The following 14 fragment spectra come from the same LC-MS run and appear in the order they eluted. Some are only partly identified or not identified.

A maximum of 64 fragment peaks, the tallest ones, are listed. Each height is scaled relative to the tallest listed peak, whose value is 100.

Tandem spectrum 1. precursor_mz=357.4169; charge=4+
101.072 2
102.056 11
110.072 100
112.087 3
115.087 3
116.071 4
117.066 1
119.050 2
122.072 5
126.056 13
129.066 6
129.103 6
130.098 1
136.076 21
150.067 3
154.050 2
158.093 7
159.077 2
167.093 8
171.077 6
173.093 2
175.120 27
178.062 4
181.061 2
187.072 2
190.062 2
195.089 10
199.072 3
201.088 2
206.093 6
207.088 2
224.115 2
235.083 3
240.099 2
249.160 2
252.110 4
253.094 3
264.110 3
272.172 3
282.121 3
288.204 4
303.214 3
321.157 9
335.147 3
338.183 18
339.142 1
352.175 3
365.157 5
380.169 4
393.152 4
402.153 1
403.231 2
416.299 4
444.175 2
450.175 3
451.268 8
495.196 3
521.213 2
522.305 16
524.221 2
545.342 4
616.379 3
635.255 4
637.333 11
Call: ESGHGANHDALYR (confidence 90%)
PTMs: none; Theoretical neutral mass: 1425.6385 Da; Bonds covered: 5 of 12; Neutral mass: 1425.638 Da
Peak annotations:
101.072 2 int GA-CO
102.056 11 a1
110.072 100 H immonium
112.087 3 R-NH3 immonium
115.087 3 ?
116.071 4 ?
117.066 1 ?
119.050 2 ?
122.072 5 ?
126.056 13 ?
129.066 6 int GA
129.103 6 ?
130.098 1 ?
136.076 21 Y immonium
150.067 3 ?
154.050 2 ?
158.093 7 y1-NH3
159.077 2 int DA-CO
167.093 8 int GH-CO
171.077 6 ?
173.093 2 ?
175.120 27 y1
178.062 4 ?
181.061 2 ?
187.072 2 int DA
190.062 2 ?
195.089 10 int GH
199.072 3 b2-H2O
201.088 2 ?
206.093 6 ?
207.088 2 ?
224.115 2 int NH-CO
235.083 3 ?
240.099 2 ?
249.160 2 ?
252.110 4 int NH
253.094 3 int HD
264.110 3 b8(3+)
272.172 3 ?
282.121 3 int SGH
288.204 4 ?
303.214 3 ?
321.157 9 y2-NH3
335.147 3 ?
338.183 18 y2
339.142 1 int SGHG
352.175 3 ?
365.157 5 ?
380.169 4 int HGAN
393.152 4 b4-H2O
402.153 1 ?
403.231 2 ?
416.299 4 ?
444.175 2 b9-H2O(2+)
450.175 3 b5-H2O
451.268 8 y3
495.196 3 ?
521.213 2 b6-H2O
522.305 16 y4
524.221 2 ?
545.342 4 ?
616.379 3 ?
635.255 4 b7-H2O
637.333 11 y5

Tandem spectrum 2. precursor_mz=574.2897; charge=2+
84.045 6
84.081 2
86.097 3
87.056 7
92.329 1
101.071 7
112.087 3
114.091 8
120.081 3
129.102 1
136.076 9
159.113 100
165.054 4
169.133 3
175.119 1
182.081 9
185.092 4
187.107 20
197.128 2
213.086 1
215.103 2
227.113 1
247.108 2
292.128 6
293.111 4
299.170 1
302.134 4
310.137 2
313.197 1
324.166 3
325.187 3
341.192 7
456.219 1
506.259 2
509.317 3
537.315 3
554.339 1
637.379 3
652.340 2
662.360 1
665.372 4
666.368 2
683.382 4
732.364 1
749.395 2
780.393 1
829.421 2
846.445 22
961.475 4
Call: SVDPSRPVQY (confidence 99%)
PTMs: none; Theoretical neutral mass: 1146.5669 Da; Bonds covered: 7 of 9; Neutral mass: 1146.565 Da
Peak annotations:
84.045 6 Q-NH3 immonium
84.081 2 ?
86.097 3 ?
87.056 7 ?
92.329 1 ?
101.071 7 Q immonium
112.087 3 R-NH3 immonium
114.091 8 ?
120.081 3 ?
129.102 1 ?
136.076 9 Y immonium
159.113 100 a2
165.054 4 ?
169.133 3 int PV-CO
175.119 1 ?
182.081 9 y1
185.092 4 int PS
187.107 20 b2
197.128 2 int PV
213.086 1 int DP
215.103 2 int VD
227.113 1 ?
247.108 2 ?
292.128 6 y2-H2O
293.111 4 y2-NH3
299.170 1 ?
302.134 4 b3
310.137 2 y2
313.197 1 ?
324.166 3 ?
325.187 3 int PVQ
341.192 7 int PSR
456.219 1 int DPSR
506.259 2 y4
509.317 3 ?
537.315 3 int PSRPV
554.339 1 ?
637.379 3 ?
652.340 2 ?
662.360 1 y5
665.372 4 int PSRPVQ
666.368 2 ?
683.382 4 ?
732.364 1 y6-NH3
749.395 2 y6
780.393 1 ?
829.421 2 y7-NH3
846.445 22 y7
961.475 4 y8

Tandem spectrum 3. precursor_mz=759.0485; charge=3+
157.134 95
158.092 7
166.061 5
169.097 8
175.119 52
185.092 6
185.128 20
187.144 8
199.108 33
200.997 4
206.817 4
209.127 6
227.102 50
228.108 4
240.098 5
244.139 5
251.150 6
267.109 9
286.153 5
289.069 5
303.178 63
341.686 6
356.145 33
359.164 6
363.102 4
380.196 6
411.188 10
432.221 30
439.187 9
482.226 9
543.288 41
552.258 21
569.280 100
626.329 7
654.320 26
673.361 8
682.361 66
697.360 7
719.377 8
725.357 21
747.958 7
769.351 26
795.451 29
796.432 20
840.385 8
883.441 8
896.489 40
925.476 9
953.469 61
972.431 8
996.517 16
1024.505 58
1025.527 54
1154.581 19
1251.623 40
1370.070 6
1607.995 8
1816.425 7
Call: ALDSRPPSEAPEETLLHEQR (confidence 99%)
PTMs: none; Theoretical neutral mass: 2274.1240 Da; Bonds covered: 13 of 19; Neutral mass: 2274.124 Da
Peak annotations:
157.134 95 a2
158.092 7 y1-NH3
166.061 5 ?
169.097 8 int AP
175.119 52 y1
185.092 6 int PS
185.128 20 b2
187.144 8 ?
199.108 33 int PE-CO
200.997 4 ?
206.817 4 ?
209.127 6 ?
227.102 50 int PE
228.108 4 ?
240.098 5 ?
244.139 5 int SR
251.150 6 int LH
267.109 9 int HE
286.153 5 y2-NH3
289.069 5 ?
303.178 63 y2
341.686 6 y5(2+)
356.145 33 int PEE
359.164 6 int DSR
363.102 4 ?
380.196 6 int LHE
411.188 10 int PPSE
432.221 30 y3
439.187 9 ?
482.226 9 int PPSEA
543.288 41 b5
552.258 21 y4-NH3
569.280 100 y4
626.329 7 y10(2+)
654.320 26 ?
673.361 8 ?
682.361 66 y5
697.360 7 ?
719.377 8 b7-H2O
725.357 21 ?
747.958 7 ?
769.351 26 ?
795.451 29 y6
796.432 20 ?
840.385 8 ?
883.441 8 ?
896.489 40 y7
925.476 9 a9
953.469 61 b9
972.431 8 ?
996.517 16 a10
1024.505 58 b10
1025.527 54 y8
1154.581 19 y9
1251.623 40 y10
1370.070 6 ?
1607.995 8 ?
1816.425 7 ?

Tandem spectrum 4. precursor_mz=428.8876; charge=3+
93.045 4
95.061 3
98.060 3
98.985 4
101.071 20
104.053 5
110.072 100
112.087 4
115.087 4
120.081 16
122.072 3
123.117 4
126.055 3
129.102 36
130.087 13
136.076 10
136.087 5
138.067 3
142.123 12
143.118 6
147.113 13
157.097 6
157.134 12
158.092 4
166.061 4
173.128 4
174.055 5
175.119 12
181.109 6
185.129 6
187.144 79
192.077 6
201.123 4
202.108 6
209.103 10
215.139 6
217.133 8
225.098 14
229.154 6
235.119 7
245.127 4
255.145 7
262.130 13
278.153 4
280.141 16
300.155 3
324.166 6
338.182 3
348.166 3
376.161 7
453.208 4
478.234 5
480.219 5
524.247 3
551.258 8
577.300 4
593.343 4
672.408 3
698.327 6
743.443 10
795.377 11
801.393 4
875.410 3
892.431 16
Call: LAAHPPFASW(+31.99)R (confidence 90%)
PTMs: dioxidation on W10; Theoretical neutral mass: 1283.6411 Da; Bonds covered: 7 of 10; Neutral mass: 1283.641 Da
Peak annotations:
93.045 4 ?
95.061 3 ?
98.060 3 ?
98.985 4 ?
101.071 20 ?
104.053 5 ?
110.072 100 H immonium
112.087 4 R-NH3 immonium
115.087 4 ?
120.081 16 F immonium
122.072 3 ?
123.117 4 ?
126.055 3 ?
129.102 36 ?
130.087 13 ?
136.076 10 ?
136.087 5 ?
138.067 3 ?
142.123 12 ?
143.118 6 ?
147.113 13 ?
157.097 6 ?
157.134 12 a2
158.092 4 y1-NH3
166.061 4 ?
173.128 4 ?
174.055 5 ?
175.119 12 y1
181.109 6 ?
185.129 6 b2
187.144 79 ?
192.077 6 ?
201.123 4 ?
202.108 6 ?
209.103 10 ?
215.139 6 ?
217.133 8 ?
225.098 14 ?
229.154 6 ?
235.119 7 ?
245.127 4 ?
255.145 7 ?
262.130 13 ?
278.153 4 ?
280.141 16 int AAH
300.155 3 ?
324.166 6 ?
338.182 3 ?
348.166 3 ?
376.161 7 y2-NH3
453.208 4 ?
478.234 5 ?
480.219 5 y3
524.247 3 ?
551.258 8 y4
577.300 4 ?
593.343 4 ?
672.408 3 ?
698.327 6 y5
743.443 10 ?
795.377 11 y6
801.393 4 ?
875.410 3 y7-NH3
892.431 16 y7

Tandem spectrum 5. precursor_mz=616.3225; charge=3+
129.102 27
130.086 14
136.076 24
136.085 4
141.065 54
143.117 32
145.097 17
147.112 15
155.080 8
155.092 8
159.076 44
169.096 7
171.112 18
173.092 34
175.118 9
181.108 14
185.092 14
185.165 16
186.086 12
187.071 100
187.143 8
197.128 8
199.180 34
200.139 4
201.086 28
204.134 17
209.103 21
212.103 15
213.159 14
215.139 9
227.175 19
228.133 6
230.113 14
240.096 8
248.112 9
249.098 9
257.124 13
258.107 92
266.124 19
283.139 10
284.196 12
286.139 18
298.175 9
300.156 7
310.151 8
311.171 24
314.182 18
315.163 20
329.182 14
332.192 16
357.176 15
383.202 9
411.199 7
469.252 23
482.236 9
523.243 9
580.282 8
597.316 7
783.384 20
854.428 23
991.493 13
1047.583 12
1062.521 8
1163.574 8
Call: ADAVLITTAHAWQHQGK (confidence 99%)
PTMs: none; Theoretical neutral mass: 1845.9486 Da; Bonds covered: 13 of 16; Neutral mass: 1845.946 Da
Peak annotations:
129.102 27 y1-H2O
130.086 14 y1-NH3
136.076 24 ?
136.085 4 ?
141.065 54 ?
143.117 32 int AV-CO
145.097 17 int TA-CO
147.112 15 y1
155.080 8 int TA-H2O
155.092 8 ?
159.076 44 a2
169.096 7 ?
171.112 18 int AV
173.092 34 int TA
175.118 9 ?
181.108 14 int AH-CO
185.092 14 ?
185.165 16 int VL-CO
186.086 12 int QG
187.071 100 b2
187.143 8 int IT-CO
197.128 8 int IT-H2O
199.180 34 int LI-CO
200.139 4 ?
201.086 28 ?
204.134 17 y2
209.103 21 int AH
212.103 15 ?
213.159 14 int VL
215.139 9 int IT
227.175 19 int LI
228.133 6 ?
230.113 14 a3
240.096 8 b3-H2O
248.112 9 ?
249.098 9 ?
257.124 13 ?
258.107 92 b3
266.124 19 int QH
283.139 10 ?
284.196 12 int AVL
286.139 18 int DAV
298.175 9 ?
300.156 7 ?
310.151 8 int TAH
311.171 24 ?
314.182 18 y3-H2O
315.163 20 y3-NH3
329.182 14 a4
332.192 16 y3
357.176 15 b4
383.202 9 ?
411.199 7 int TTAH
469.252 23 y4
482.236 9 ?
523.243 9 y9-NH3(2+)
580.282 8 y5-NH3
597.316 7 y5
783.384 20 y6
854.428 23 y7
991.493 13 y8
1047.583 12 ?
1062.521 8 y9
1163.574 8 y10

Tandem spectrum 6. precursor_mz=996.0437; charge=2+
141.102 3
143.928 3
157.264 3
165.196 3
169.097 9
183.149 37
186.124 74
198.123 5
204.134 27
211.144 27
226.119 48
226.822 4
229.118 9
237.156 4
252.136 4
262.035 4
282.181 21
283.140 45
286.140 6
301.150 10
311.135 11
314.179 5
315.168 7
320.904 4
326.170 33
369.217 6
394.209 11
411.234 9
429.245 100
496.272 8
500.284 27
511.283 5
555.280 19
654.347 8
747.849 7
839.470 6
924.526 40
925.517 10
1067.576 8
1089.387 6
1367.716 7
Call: LDGKPLASGEVPLDVAPQGK (confidence 90%)
PTMs: none; Theoretical neutral mass: 1990.0735 Da; Bonds covered: 9 of 19; Neutral mass: 1990.073 Da
Peak annotations:
141.102 3 ?
143.928 3 ?
157.264 3 ?
165.196 3 ?
169.097 9 ?
183.149 37 ?
186.124 74 y2-H2O
198.123 5 ?
204.134 27 y2
211.144 27 ?
226.119 48 ?
226.822 4 ?
229.118 9 b2
237.156 4 ?
252.136 4 ?
262.035 4 ?
282.181 21 int PLA
283.140 45 int PQG
286.140 6 b3
301.150 10 int DGK
311.135 11 ?
314.179 5 ?
315.168 7 y3-NH3
320.904 4 ?
326.170 33 int EVP
369.217 6 int PLAS
394.209 11 ?
411.234 9 y4-H2O
429.245 100 y4
496.272 8 ?
500.284 27 y5
511.283 5 b5
555.280 19 int PLASGE
654.347 8 ?
747.849 7 ?
839.470 6 b9
924.526 40 y9
925.517 10 ?
1067.576 8 b11
1089.387 6 ?
1367.716 7 y14

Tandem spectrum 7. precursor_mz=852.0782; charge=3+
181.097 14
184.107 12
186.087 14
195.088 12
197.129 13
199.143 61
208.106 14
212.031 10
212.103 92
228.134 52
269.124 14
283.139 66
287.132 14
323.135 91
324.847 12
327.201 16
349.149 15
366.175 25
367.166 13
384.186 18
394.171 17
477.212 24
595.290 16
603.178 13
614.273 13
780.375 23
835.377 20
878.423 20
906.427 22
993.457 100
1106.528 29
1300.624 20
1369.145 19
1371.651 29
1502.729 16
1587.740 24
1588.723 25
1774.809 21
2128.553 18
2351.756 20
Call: VVQPNATAWSEAGHISAW(+31.99)QQWR (confidence 20%) / VVQPNATAWSEAGHISAWQQW(+31.99)R (confidence 20%)
These differ only in where the modification sits.
Neutral mass: 2553.213 Da
Peak annotations for the first candidate:
181.097 14 ?
184.107 12 ?
186.087 14 ?
195.088 12 ?
197.129 13 ?
199.143 61 b2
208.106 14 ?
212.031 10 ?
212.103 92 ?
228.134 52 ?
269.124 14 int NAT-H2O
283.139 66 int PNA
287.132 14 int NAT
323.135 91 ?
324.847 12 ?
327.201 16 b3
349.149 15 ?
366.175 25 ?
367.166 13 ?
384.186 18 int PNAT
394.171 17 ?
477.212 24 ?
595.290 16 ?
603.178 13 ?
614.273 13 ?
780.375 23 ?
835.377 20 y5
878.423 20 ?
906.427 22 y6
993.457 100 y7
1106.528 29 y8
1300.624 20 y10
1369.145 19 ?
1371.651 29 y11
1502.729 16 ?
1587.740 24 y13
1588.723 25 ?
1774.809 21 ?
2128.553 18 ?
2351.756 20 ?

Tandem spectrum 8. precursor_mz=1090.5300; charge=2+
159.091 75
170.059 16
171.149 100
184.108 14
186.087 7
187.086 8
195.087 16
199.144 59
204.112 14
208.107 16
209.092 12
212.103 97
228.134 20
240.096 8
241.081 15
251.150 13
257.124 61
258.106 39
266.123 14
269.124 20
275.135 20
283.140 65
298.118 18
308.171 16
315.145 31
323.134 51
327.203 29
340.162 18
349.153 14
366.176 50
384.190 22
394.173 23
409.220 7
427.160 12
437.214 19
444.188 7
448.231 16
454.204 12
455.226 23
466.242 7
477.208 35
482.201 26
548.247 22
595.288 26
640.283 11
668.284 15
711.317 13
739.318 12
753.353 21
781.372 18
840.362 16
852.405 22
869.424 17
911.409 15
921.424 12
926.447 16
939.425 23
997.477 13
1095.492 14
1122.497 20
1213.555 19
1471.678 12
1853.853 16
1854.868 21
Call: VVQPNATAWSEAGHISAWQQ (confidence 90%)
PTMs: none; Theoretical neutral mass: 2179.0447 Da; Bonds covered: 7 of 19; Neutral mass: 2179.045 Da
Peak annotations:
159.091 75 W immonium
170.059 16 ?
171.149 100 a2
184.108 14 ?
186.087 7 ?
187.086 8 ?
195.087 16 ?
199.144 59 b2
204.112 14 ?
208.107 16 ?
209.092 12 ?
212.103 97 ?
228.134 20 ?
240.096 8 ?
241.081 15 ?
251.150 13 ?
257.124 61 y2-H2O
258.106 39 y2-NH3
266.123 14 int AGH
269.124 20 ?
275.135 20 y2
283.140 65 int PNA
298.118 18 ?
308.171 16 int GHI
315.145 31 ?
323.134 51 ?
327.203 29 b3
340.162 18 int QPN
349.153 14 ?
366.176 50 ?
384.190 22 int PNAT
394.173 23 ?
409.220 7 int HISA
427.160 12 ?
437.214 19 ?
444.188 7 y3-NH3
448.231 16 ?
454.204 12 ?
455.226 23 int PNATA
466.242 7 ?
477.208 35 ?
482.201 26 ?
548.247 22 ?
595.288 26 ?
640.283 11 ?
668.284 15 ?
711.317 13 ?
739.318 12 ?
753.353 21 ?
781.372 18 ?
840.362 16 ?
852.405 22 y7-NH3
869.424 17 y7
911.409 15 ?
921.424 12 ?
926.447 16 y8
939.425 23 ?
997.477 13 y9
1095.492 14 ?
1122.497 20 ?
1213.555 19 y11
1471.678 12 ?
1853.853 16 y17
1854.868 21 y17 M+1

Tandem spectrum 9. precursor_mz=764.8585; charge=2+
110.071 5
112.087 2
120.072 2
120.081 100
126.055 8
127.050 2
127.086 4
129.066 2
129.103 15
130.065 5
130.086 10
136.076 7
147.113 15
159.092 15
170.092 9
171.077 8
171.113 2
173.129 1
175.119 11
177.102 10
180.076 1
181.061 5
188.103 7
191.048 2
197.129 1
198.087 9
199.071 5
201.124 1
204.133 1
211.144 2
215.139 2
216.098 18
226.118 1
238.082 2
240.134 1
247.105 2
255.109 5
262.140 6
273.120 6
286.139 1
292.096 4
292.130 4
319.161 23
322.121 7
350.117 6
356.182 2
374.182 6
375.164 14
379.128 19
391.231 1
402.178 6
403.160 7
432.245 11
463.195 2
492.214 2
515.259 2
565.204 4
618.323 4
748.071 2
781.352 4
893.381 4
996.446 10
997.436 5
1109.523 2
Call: QSGFLSQM(+31.99)WIGDK (confidence 90%)
PTMs: dioxidation on M8; Theoretical neutral mass: 1527.7028 Da; Bonds covered: 10 of 12; Neutral mass: 1527.702 Da
Peak annotations:
110.071 5 ?
112.087 2 ?
120.072 2 ?
120.081 100 F immonium
126.055 8 ?
127.050 2 ?
127.086 4 ?
129.066 2 ?
129.103 15 y1-H2O
130.065 5 ?
130.086 10 y1-NH3
136.076 7 ?
147.113 15 y1
159.092 15 W immonium
170.092 9 ?
171.077 8 ?
171.113 2 int IG
173.129 1 int LS-CO
175.119 11 ?
177.102 10 ?
180.076 1 ?
181.061 5 ?
188.103 7 a2
191.048 2 ?
197.129 1 ?
198.087 9 b2-H2O
199.071 5 b2-NH3
201.124 1 int LS
204.133 1 ?
211.144 2 ?
215.139 2 ?
216.098 18 b2
226.118 1 ?
238.082 2 ?
240.134 1 ?
247.105 2 ?
255.109 5 b3-H2O
262.140 6 y2
273.120 6 b3
286.139 1 int IGD
292.096 4 int QM(+31.99)
292.130 4 int SGF
319.161 23 y3
322.121 7 int M(+31.99)W-CO
350.117 6 int M(+31.99)W
356.182 2 ?
374.182 6 ?
375.164 14 ?
379.128 19 int SQM(+31.99)
391.231 1 ?
402.178 6 b4-H2O
403.160 7 b4-NH3
432.245 11 y4
463.195 2 ?
492.214 2 int LSQM(+31.99)
515.259 2 b5-H2O
565.204 4 int SQM(+31.99)W
618.323 4 y5
748.071 2 ?
781.352 4 y6
893.381 4 b8-H2O
996.446 10 y8
997.436 5 ?
1109.523 2 y9

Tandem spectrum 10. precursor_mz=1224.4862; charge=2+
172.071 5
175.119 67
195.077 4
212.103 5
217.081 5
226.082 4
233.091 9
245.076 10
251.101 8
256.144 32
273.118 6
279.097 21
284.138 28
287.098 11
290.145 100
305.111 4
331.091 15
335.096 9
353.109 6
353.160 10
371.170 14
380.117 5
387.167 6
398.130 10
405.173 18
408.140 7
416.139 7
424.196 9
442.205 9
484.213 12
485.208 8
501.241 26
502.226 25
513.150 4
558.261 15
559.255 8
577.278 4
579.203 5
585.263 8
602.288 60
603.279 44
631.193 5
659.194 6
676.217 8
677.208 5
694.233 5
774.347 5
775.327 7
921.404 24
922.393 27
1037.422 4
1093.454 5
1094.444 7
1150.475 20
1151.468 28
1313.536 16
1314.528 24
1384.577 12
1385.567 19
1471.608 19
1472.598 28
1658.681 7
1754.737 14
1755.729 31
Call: YDENGNPWSAYGGDFGDTPN(+0.98)DR (confidence 99%)
PTMs: deamidation on N20; Theoretical neutral mass: 2446.9574 Da; Bonds covered: 18 of 21; Neutral mass: 2446.958 Da
Peak annotations:
172.071 5 int NG
175.119 67 y1
195.077 4 ?
212.103 5 int NP
217.081 5 int DT
226.082 4 ?
233.091 9 ?
245.076 10 int DE
251.101 8 a2
256.144 32 int PW-CO
273.118 6 y2-NH3
279.097 21 b2
284.138 28 int PW
287.098 11 ?
290.145 100 y2
305.111 4 ?
331.091 15 ?
335.096 9 ?
353.109 6 ?
353.160 10 int PWS-H2O
371.170 14 int PWS
380.117 5 ?
387.167 6 y3-H2O
398.130 10 ?
405.173 18 y3
408.140 7 b3
416.139 7 int DENG
424.196 9 ?
442.205 9 ?
484.213 12 y4-H2O
485.208 8 y4-NH3
501.241 26 ?
502.226 25 y4
513.150 4 ?
558.261 15 ?
559.255 8 ?
577.278 4 ?
579.203 5 b5
585.263 8 y5-H2O
602.288 60 ?
603.279 44 y5
631.193 5 ?
659.194 6 ?
676.217 8 b6-NH3
677.208 5 ?
694.233 5 ?
774.347 5 ?
775.327 7 y7
921.404 24 ?
922.393 27 y8
1037.422 4 y9
1093.454 5 ?
1094.444 7 y10
1150.475 20 ?
1151.468 28 y11
1313.536 16 ?
1314.528 24 y12
1384.577 12 ?
1385.567 19 y13
1471.608 19 ?
1472.598 28 y14
1658.681 7 y15
1754.737 14 ?
1755.729 31 y16

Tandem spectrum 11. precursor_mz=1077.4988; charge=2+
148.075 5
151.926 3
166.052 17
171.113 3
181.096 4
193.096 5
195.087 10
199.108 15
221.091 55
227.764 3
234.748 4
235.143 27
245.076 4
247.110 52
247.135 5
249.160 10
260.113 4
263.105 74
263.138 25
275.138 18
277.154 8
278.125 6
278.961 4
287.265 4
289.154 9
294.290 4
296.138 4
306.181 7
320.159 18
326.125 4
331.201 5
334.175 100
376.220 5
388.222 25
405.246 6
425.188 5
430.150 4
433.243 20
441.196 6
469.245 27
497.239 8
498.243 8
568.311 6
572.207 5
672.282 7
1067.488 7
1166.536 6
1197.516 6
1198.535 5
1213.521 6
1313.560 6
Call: none found
Neutral mass: 2152.983 Da

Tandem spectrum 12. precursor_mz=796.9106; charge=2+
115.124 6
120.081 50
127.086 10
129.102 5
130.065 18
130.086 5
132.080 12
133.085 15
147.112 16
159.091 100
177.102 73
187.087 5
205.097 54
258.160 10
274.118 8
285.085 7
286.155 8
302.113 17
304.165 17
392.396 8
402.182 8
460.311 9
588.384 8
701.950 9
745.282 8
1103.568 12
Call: GFVWDWVDQSLIK (confidence 85%)
PTMs: none; Theoretical neutral mass: 1591.8035 Da; Bonds covered: 5 of 12; Neutral mass: 1591.807 Da
Peak annotations:
115.124 6 ?
120.081 50 F immonium
127.086 10 ?
129.102 5 y1-H2O
130.065 18 ?
130.086 5 y1-NH3
132.080 12 ?
133.085 15 ?
147.112 16 y1
159.091 100 W immonium
177.102 73 a2
187.087 5 b2-H2O
205.097 54 b2
258.160 10 ?
274.118 8 int WD-CO
285.085 7 ?
286.155 8 b3-H2O
302.113 17 int WD
304.165 17 b3
392.396 8 ?
402.182 8 ?
460.311 9 y4
588.384 8 ?
701.950 9 ?
745.282 8 ?
1103.568 12 y9

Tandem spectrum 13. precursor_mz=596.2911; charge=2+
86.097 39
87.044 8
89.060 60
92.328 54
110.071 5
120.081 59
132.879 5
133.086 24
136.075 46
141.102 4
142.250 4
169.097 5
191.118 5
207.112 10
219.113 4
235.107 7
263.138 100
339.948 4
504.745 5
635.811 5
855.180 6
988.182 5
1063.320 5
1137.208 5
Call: YAFSEIFAPF (confidence 35%)
Neutral mass: 1190.568 Da
Peak annotations:
86.097 39 L/I immonium
87.044 8 ?
89.060 60 ?
92.328 54 ?
110.071 5 ?
120.081 59 F immonium
132.879 5 ?
133.086 24 ?
136.075 46 Y immonium
141.102 4 int AP-CO
142.250 4 ?
169.097 5 int AP
191.118 5 int AF-CO
207.112 10 a2
219.113 4 int AF
235.107 7 b2
263.138 100 y2
339.948 4 ?
504.745 5 ?
635.811 5 ?
855.180 6 ?
988.182 5 ?
1063.320 5 ?
1137.208 5 ?

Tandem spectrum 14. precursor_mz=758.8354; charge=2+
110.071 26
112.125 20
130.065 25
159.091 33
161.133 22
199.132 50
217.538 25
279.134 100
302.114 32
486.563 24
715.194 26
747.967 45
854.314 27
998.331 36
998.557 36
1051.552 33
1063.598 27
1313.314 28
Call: WDLPLSDM(+15.99)YTPY (confidence 60%)
Neutral mass: 1515.656 Da
Peak annotations:
110.071 26 ?
112.125 20 ?
130.065 25 ?
159.091 33 W immonium
161.133 22 ?
199.132 50 ?
217.538 25 ?
279.134 100 y2
302.114 32 b2
486.563 24 ?
715.194 26 ?
747.967 45 ?
854.314 27 ?
998.331 36 ?
998.557 36 ?
1051.552 33 ?
1063.598 27 ?
1313.314 28 ?

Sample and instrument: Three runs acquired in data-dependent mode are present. Digest: trypsin. MS/MS fragmentation: HCD.